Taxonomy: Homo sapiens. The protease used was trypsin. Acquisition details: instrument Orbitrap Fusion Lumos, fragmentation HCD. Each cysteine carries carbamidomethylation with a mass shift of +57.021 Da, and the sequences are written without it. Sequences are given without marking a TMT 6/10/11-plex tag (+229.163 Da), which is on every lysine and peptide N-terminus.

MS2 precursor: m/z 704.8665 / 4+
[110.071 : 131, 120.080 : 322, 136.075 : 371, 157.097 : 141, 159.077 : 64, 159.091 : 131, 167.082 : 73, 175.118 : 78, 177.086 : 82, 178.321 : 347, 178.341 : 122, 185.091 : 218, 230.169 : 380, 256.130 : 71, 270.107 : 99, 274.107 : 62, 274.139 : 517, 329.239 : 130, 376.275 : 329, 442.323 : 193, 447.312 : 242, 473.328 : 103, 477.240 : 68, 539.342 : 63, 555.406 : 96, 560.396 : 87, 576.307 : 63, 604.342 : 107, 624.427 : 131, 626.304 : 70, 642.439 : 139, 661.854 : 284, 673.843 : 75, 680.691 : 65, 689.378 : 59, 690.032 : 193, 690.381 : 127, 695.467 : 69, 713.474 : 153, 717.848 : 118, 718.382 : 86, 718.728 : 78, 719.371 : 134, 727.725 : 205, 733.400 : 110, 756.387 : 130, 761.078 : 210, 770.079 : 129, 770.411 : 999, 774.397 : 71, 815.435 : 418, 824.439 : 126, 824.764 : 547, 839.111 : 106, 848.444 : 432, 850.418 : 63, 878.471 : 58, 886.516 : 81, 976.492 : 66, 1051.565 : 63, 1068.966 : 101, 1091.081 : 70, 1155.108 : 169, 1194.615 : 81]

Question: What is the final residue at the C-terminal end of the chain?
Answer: Alanine (A).

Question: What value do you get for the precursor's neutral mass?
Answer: Neutral mass: 2815.437 Da; formula: (m/z − 1.00728) × 4.

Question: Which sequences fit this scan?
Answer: EYQAKEN(deam)DFDRLVLQYAPSA, 0.95

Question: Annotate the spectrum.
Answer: imm(F) (120.080), imm(Y) (136.075), internal-PS-CO (157.097), y2-H2O (159.077), internal-PS-H2O (167.082), y2 (177.086), internal-PS (185.091), intact tag (230.169), y3-H2O (256.130), y3 (274.139), b6++ (604.342), b7++ (661.854), b13+++ (690.032), y12++ (690.381), b8++ (719.371), b14+++ (727.725), b15+++ (770.411), b16+++ (824.764), y8 (848.444), b10++ (850.418), b12-NH3++ (976.492), b14++ (1091.081), b15++ (1155.108)

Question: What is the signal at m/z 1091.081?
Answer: Ion b14++ is the peak at m/z 1091.081: the first 14 residues (EYQAKENDFDRLVL), charge 2+.

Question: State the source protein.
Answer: Coatomer subunit epsilon (COPE, O14579), residues 289 to 308.